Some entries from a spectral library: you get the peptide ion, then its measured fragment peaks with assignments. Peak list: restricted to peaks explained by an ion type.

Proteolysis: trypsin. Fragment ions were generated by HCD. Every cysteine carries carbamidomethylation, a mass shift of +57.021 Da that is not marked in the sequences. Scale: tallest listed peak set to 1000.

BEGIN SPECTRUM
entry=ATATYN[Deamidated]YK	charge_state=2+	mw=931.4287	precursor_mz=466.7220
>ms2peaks
129.102 [440] y1-H2O / 130.086 [179] y1-NH3 / 136.076 [427] imm Y / 145.097 [815] a2 /
147.113 [353] y1 / 155.081 [433] b2-H2O / 173.092 [558] b2 / 226.118 [176] b3-H2O /
310.176 [1000] y2 / 380.145 [198] internal TYN[Deamidated] / 425.203 [320] y3 / 451.182 [150] internal ATYN[Deamidated] /
588.266 [267] y4 / 689.314 [543] y5 / 742.340 [146] y6-H2O / 760.351 [723] y6 /
861.399 [171] y7
END SPECTRUM
Assignment confidence: 99%